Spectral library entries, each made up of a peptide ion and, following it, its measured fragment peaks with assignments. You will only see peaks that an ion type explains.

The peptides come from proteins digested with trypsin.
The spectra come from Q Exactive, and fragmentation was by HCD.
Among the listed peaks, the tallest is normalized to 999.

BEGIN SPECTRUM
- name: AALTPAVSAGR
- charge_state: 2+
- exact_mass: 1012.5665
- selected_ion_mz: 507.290
ProductMz,Rel. Int.,label
72.081,159,Imm-V
74.061,27,Imm-T
86.097,863,Imm-L/I
115.087,162,a2
141.101,25,int(PA-CO)
143.082,213,b2
143.118,20,int(AV-CO)
169.097,84,int(PA)
171.112,37,int(AV)
175.119,90,y1
187.145,100,int(LT-CO)
197.128,68,int(LT-H2O)
199.108,35,int(TP)
215.139,263,int(LT)
256.165,267,b3
258.146,18,int(AVS)
268.165,83,int(PAV)
286.176,41,int(ALT)
303.176,21,y3
312.192,75,int(LTP)
329.186,232,y7++
329.218,24,a4
339.203,75,b4-H2O
357.214,183,b4
370.708,20,y8-H2O++
379.711,38,y8++
390.208,90,y4
427.248,74,y9-H2O++
489.277,112,y5
498.284,32,p-H2O++
560.315,166,y6
657.367,999,y7
758.414,131,y8
END SPECTRUM
Reliability: confident, 99%

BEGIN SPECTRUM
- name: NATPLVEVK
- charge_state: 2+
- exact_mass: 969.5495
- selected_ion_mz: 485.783
ProductMz,Rel. Int.,label
70.066,516,Imm-P
72.081,624,Imm-V
74.061,684,Imm-T
84.045,244,Imm-E-H2O
84.081,260,Imm-K-NH3
86.097,999,Imm-L/I
87.056,125,a1
102.055,167,Imm-E
129.102,616,y1-H2O
130.086,113,y1-NH3
147.113,225,y1
158.092,596,a2
169.061,141,b2-NH3
173.092,147,int(AT)
183.149,130,int(PL-CO)
186.087,485,b2
201.123,44,int(VE-CO)
211.144,187,int(PL)
229.118,44,int(VE)
246.181,264,y2
270.107,130,b3-NH3
287.134,147,b3
310.213,138,int(PLV)
342.719,164,y6++
357.213,113,y3-H2O
375.224,96,y3
384.234,82,y7-H2O++
439.254,265,int(PLVE)
474.292,192,y4
538.324,81,int(PLVEV)
587.376,80,y5
684.429,607,y6
785.479,86,y7
END SPECTRUM
Reliability: confident, 99%

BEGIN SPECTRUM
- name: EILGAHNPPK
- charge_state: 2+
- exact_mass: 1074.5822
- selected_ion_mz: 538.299
ProductMz,Rel. Int.,label
84.045,173,Imm-E-H2O
84.081,402,Imm-K-NH3
86.097,809,Imm-L/I
101.071,53,int(GA-CO)
102.055,128,a1
110.072,194,Imm-H
129.066,131,int(GA)
129.102,628,y1-H2O
130.087,35,y1-NH3
147.113,55,y1
171.113,51,int(LG)
215.139,999,a2
225.122,117,b2-H2O
243.134,355,b2
244.165,261,y2
252.109,61,int(HN)
338.208,43,b3-H2O
341.218,616,y3
360.696,109,y7++
380.166,42,int(GAHN)
417.234,180,y8++
455.261,58,y4
529.295,57,p-H2O++
592.323,53,y5
717.368,136,b7-H2O
720.378,329,y7
833.463,259,y8
END SPECTRUM
Reliability: confident, 99%